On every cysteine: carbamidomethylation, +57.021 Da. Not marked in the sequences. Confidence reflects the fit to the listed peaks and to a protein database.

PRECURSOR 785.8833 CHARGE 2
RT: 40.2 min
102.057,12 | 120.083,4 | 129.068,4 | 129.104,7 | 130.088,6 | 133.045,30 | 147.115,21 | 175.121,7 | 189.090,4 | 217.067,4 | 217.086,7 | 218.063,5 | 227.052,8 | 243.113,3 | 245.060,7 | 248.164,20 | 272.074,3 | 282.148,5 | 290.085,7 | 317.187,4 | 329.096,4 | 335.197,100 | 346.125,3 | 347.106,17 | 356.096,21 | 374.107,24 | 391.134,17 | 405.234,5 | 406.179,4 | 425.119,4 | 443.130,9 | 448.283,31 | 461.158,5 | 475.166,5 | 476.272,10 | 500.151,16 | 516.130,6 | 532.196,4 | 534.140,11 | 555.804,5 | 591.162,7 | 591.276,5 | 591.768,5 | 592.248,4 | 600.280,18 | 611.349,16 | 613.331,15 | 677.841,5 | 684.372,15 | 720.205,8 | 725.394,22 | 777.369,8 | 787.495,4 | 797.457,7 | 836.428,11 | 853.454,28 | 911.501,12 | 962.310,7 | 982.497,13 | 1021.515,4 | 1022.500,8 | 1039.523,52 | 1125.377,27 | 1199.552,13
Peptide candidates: {"TDEDAQNLAHAMVR": 0.99}
Modified residues: none | Molecular formula: C63H103N21O24S | Calculated mass: 1569.7206 Da | Bonds covered: 11 of 13 | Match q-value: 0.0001 | Order not fixed by the main ion series: T1-D2, M12-V13
Labelled peaks:
102.057,12 (Imm-E) | 120.083,4 (n/a) | 129.068,4 (n/a) | 129.104,7 (n/a) | 130.088,6 (n/a) | 133.045,30 (n/a) | 147.115,21 (n/a) | 175.121,7 (y1) | 189.090,4 (a2) | 217.067,4 (n/a) | 217.086,7 (b2) | 218.063,5 (n/a) | 227.052,8 (n/a) | 243.113,3 (n/a) | 245.060,7 (n/a) | 248.164,20 (n/a) | 272.074,3 (n/a) | 282.148,5 (n/a) | 290.085,7 (n/a) | 317.187,4 (n/a) | 329.096,4 (n/a) | 335.197,100 (n/a) | 346.125,3 (b3) | 347.106,17 (n/a) | 356.096,21 (n/a) | 374.107,24 (n/a) | 391.134,17 (n/a) | 405.234,5 (y3) | 406.179,4 (n/a) | 425.119,4 (n/a) | 443.130,9 (n/a) | 448.283,31 (n/a) | 461.158,5 (b4) | 475.166,5 (n/a) | 476.272,10 (y4) | 500.151,16 (n/a) | 516.130,6 (n/a) | 532.196,4 (b5) | 534.140,11 (n/a) | 555.804,5 (y10^2+) | 591.162,7 (n/a) | 591.276,5 (n/a) | 591.768,5 (n/a) | 592.248,4 (n/a) | 600.280,18 (n/a) | 611.349,16 (n/a) | 613.331,15 (y5) | 677.841,5 (y12^2+) | 684.372,15 (y6) | 720.205,8 (n/a) | 725.394,22 (n/a) | 777.369,8 (prec-17^2+) | 787.495,4 (n/a) | 797.457,7 (y7) | 836.428,11 (n/a) | 853.454,28 (n/a) | 911.501,12 (y8) | 962.310,7 (n/a) | 982.497,13 (n/a) | 1021.515,4 (n/a) | 1022.500,8 (n/a) | 1039.523,52 (n/a) | 1125.377,27 (n/a) | 1199.552,13 (n/a)

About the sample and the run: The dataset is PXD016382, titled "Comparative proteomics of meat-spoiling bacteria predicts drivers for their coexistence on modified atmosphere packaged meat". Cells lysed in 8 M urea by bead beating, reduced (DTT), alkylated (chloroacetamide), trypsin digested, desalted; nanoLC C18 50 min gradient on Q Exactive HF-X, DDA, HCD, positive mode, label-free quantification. Conditions of this sample: material: bacterial cells; medium: meat simulation medium; time: exponential growth phase. Digestion protease: trypsin. Instrument and fragmentation method: Q Exactive HF-X, HCD.